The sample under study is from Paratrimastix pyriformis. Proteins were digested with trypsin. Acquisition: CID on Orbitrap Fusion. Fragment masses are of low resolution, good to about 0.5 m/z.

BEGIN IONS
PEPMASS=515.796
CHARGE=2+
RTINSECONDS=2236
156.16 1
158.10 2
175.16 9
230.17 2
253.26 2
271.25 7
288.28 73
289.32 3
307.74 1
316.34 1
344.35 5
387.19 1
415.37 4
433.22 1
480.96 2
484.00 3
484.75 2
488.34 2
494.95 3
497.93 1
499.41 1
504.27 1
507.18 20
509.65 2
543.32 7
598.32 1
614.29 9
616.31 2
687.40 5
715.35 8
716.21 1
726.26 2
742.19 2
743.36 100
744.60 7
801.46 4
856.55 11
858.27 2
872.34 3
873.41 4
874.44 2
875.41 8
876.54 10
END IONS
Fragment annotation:
y1+ 175.16
y2+ 288.28
y6+ 687.40
b2+ 415.37
b3+ 543.32
b4+ 614.29
b5+ 743.36
b6+ 856.55
y1-NH3+ 158.10
y2-NH3+ 271.25
a5+ 715.35
Match: [TMT6plex]-NAQAEIR (very high, 99%)
Modified residues: a TMT 6/10/11-plex tag on the N-terminus | Explained intensity: 70% | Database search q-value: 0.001 | Source protein: Nucleolar protein 9 (PAPYR_1844, A0ABQ8URE1) | Taxon: Paratrimastix pyriformis | Neutral mass: 1029.577 Da | Order not fixed by the main ion series: none